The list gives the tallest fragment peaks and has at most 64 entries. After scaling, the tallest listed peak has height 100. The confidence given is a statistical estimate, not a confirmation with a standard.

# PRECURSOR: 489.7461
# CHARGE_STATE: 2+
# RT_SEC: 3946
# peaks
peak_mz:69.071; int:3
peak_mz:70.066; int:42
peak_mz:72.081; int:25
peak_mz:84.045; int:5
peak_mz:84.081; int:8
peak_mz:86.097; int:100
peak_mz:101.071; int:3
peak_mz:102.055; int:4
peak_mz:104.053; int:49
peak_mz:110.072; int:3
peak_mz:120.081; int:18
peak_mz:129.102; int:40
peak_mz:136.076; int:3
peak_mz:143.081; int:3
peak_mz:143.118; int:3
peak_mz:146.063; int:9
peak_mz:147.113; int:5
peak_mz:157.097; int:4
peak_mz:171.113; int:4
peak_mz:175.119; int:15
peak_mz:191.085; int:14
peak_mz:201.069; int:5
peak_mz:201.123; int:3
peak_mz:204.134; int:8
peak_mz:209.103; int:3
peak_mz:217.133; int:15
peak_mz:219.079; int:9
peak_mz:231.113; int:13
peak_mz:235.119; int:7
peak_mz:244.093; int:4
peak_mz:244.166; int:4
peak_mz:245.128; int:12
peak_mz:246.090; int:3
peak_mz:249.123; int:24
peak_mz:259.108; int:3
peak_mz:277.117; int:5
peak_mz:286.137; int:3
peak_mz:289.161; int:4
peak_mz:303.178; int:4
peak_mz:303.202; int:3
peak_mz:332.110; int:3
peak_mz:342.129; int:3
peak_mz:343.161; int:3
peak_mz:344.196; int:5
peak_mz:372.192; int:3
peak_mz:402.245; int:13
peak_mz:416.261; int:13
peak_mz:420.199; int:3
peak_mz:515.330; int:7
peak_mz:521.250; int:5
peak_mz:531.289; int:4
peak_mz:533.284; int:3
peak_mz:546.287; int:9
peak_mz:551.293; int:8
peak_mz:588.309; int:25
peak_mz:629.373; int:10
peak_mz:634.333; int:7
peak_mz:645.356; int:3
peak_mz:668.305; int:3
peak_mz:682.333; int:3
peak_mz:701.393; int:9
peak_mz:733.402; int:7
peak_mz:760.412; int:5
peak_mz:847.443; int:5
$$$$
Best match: MSMNILNR
Chance of being right: 0.99
Modified residues: none | Chemical formula: C39H71N13O12S2 | Bond coverage: 7 of 7 | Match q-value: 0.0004 | From protein: RNA helicase (DDX19B, E6ZFF1) | Protein positions: 456-463 | Taxon: Dicentrarchus labrax | Neutral mass: 977.478 Da
Ions assigned: 86.097 = immonium L/I, 104.053 = immonium M, 175.119 = y1+, 191.085 = a2+, 201.069 = b2-H2O+, 219.079 = b2+, 289.161 = y2+, 332.110 = b3-H2O+, 402.245 = y3+, 515.330 = y4+, 629.373 = y5+, 760.412 = y6+, 847.443 = y7+
Probably co-isolated: AHGATIMAAVGDAVGK (3+), giving 147.113 = y1+, 204.134 = y2+, 209.103 = b2+, 303.202 = y3+, 546.287 = y6+, 551.293 = b6+, 645.356 = y7+, 682.333 = b7+

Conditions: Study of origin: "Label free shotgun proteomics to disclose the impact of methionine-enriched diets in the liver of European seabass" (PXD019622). The sample was obtained from Dicentrarchus labrax. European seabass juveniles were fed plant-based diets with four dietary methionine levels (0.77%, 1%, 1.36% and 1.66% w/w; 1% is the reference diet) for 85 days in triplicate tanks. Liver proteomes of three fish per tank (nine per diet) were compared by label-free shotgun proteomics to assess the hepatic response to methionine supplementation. Sample details: material: liver; time: 85 days of feeding. Proteins were digested with trypsin. The instrument was Q Exactive.